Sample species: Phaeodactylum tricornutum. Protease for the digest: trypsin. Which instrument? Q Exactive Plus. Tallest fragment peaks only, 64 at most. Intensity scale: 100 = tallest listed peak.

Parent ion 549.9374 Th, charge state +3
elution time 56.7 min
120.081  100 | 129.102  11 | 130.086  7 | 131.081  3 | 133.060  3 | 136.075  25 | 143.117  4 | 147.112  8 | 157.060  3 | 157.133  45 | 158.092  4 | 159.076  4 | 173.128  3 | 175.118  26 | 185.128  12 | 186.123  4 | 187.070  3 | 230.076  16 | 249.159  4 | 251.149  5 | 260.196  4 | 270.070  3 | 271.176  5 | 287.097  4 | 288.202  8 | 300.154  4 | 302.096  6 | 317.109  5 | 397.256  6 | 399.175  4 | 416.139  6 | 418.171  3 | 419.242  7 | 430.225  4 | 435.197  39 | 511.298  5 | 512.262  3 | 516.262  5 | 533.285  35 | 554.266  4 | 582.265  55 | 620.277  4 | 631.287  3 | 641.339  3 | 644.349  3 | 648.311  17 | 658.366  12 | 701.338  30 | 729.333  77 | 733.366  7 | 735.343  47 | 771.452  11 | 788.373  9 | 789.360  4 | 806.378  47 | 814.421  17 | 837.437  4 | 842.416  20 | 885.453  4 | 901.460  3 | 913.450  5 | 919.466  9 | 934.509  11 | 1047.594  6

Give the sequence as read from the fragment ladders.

The neutral mass of the precursor (m/z 549.9374, 3+) is 1646.790 Da.

The y series is read from the C-terminus and starts from water plus a proton (19.018):
y1 175.118: +156.100 = R
y2 288.202: +113.084 = L/I
y3 419.242: +131.040 = M
y4 533.285: +114.043 = N
y5 648.311: +115.026 = D
y6 735.343: +87.032 = S
y7 806.378: +71.035 = A
y8 919.466: +113.088 = L/I
How far from the last y ion to MH+? 728.33 = an unread stretch

Start at 1.007 (a proton) and follow the b series from the N-terminus:
b(n) 435.197: +434.190 = an unread stretch
b(n) 582.265: +147.068 = F
b(n) 729.333: +147.068 = F
b(n) 842.416: +113.083 = L/I
b(n) 913.450: +71.034 = A

So far the sequence reads [434.190 Da]FFLASDNMLR, with masses in place of the unread parts. Leu and Ile weigh the same, so both are written L.

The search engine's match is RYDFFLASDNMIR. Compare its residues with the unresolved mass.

RYD weighs 434.191, for the gap of 434.190.
Whole peptide: calculated 1646.788 Da, measured 1646.790.

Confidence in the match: 99%
Peak annotations: imm(F) = 120.081, internal-AS-CO = 131.081, imm(Y) = 136.075, internal-LA-CO = 157.133, y1-NH3 = 158.092, internal-AS = 159.076, y1 = 175.118, internal-LA = 185.128, internal-DN = 230.076, y2-NH3 = 271.176, y2 = 288.202, internal-SDN = 317.109, b3-NH3 = 418.171, y3 = 419.242, b3 = 435.197, y4-NH3 = 516.262, y4 = 533.285, a4 = 554.266, b4 = 582.265, y5-NH3 = 631.287, y5 = 648.311, a5 = 701.338, b5 = 729.333, y6 = 735.343, y7-H2O = 788.373, y7-NH3 = 789.360, y7 = 806.378, a6 = 814.421, b6 = 842.416, a7 = 885.453, y8-H2O = 901.460, b7 = 913.450, y8 = 919.466